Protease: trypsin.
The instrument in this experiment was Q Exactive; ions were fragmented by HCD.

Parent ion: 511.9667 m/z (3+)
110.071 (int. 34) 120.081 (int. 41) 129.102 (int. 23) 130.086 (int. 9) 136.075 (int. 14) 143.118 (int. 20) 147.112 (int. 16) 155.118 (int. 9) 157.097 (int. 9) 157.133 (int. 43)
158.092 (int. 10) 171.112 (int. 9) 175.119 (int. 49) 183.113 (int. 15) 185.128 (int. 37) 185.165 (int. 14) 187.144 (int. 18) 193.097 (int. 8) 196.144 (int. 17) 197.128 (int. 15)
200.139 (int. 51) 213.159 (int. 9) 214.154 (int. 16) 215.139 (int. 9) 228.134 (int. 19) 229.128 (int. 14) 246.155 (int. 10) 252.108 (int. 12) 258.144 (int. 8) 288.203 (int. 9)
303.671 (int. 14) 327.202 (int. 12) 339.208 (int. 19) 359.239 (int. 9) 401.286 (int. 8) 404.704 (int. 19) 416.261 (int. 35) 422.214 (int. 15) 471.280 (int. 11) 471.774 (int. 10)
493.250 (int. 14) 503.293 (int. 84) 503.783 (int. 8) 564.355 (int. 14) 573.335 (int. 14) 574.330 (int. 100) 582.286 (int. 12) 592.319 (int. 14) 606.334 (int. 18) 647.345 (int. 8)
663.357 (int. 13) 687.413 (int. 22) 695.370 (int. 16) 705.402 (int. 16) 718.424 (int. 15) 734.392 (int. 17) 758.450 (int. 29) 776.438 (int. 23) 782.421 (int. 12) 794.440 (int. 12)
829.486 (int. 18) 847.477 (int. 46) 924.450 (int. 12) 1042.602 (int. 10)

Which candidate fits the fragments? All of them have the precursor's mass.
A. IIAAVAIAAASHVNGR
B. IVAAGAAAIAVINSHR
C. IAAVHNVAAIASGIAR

IAAVHNVAAIASGIAR, option C. The b and y ion matches total 1 for A, 2 for B and 16 for C.

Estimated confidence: 99%
What each peak is: 110.071 [imm. H]; 143.118 [int(AV-CO)]; 157.133 [a_2]; 158.092 [y_1-NH3]; 171.112 [int(AV)]; 175.119 [y_1]; 185.128 [b_2]; 229.128 [y_2-NH3]; 246.155 [y_2]; 252.108 [int(HN)]; 258.144 [int(SGI)]; 303.671 [b_6^2]; 327.202 [int(AAIA)]; 359.239 [y_3]; 416.261 [y_4]; 422.214 [int(AVHN)]; 471.774 [b_10-H2O^2]; 503.293 [y_5]; 574.330 [y_6]; 606.334 [b_6]; 687.413 [y_7]; 705.402 [b_7]; 758.450 [y_8]; 776.438 [b_8]; 829.486 [y_9]; 847.477 [b_9]; 1042.602 [y_11]